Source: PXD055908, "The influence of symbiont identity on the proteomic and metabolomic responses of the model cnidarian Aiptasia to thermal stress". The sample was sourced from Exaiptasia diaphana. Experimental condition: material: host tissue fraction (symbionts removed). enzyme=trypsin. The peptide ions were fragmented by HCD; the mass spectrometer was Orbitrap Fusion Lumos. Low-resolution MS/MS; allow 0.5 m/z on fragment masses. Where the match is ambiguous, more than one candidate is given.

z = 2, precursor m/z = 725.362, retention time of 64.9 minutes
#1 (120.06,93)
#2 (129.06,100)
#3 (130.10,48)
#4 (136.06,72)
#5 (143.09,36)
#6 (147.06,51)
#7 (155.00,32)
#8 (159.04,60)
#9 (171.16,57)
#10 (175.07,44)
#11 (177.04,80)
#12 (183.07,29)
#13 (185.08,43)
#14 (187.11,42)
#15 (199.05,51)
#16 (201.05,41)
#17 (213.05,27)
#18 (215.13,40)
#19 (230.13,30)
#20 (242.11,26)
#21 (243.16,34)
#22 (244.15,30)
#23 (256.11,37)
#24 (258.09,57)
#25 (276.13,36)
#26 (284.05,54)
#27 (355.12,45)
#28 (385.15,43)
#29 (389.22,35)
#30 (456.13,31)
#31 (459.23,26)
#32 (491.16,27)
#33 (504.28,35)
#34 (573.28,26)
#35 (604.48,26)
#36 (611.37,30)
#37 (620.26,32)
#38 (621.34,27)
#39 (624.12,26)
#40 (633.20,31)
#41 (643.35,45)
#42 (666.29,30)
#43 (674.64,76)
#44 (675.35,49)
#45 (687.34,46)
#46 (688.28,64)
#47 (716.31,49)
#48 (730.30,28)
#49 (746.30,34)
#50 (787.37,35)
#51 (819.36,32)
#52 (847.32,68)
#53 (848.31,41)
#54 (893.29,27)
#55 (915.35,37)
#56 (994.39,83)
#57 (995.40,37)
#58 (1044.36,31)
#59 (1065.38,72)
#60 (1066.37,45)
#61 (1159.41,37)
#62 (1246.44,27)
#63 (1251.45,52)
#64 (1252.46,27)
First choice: TPGEAFTLEDIEK
Certainty: 0.99
Formula: C64H100N14O24; Matched intensity: 43%; Bond coverage: 12 of 12; Order not fixed by the main ion series: none
Fragment annotation:
* 129.06 = y1-H2O
* 120.06 = immonium F
* 994.39 = y8
* 674.64 = y12^2
* 1065.38 = y9
* 847.32 = y7
* 171.16 = a2
* 1251.45 = y11
* 199.05 = b2
* 147.06 = y1
* 716.31 = prec-H2O^2
* 1066.37 = y9 isotope
* 385.15 = b4
* 848.31 = y7 isotope
* 995.40 = y8 isotope
* 256.11 = b3
* 276.13 = y2
* 389.22 = y3
* 504.28 = y4
* 746.30 = y6
* 456.13 = b5
* 633.20 = y5
* 1252.46 = y11 isotope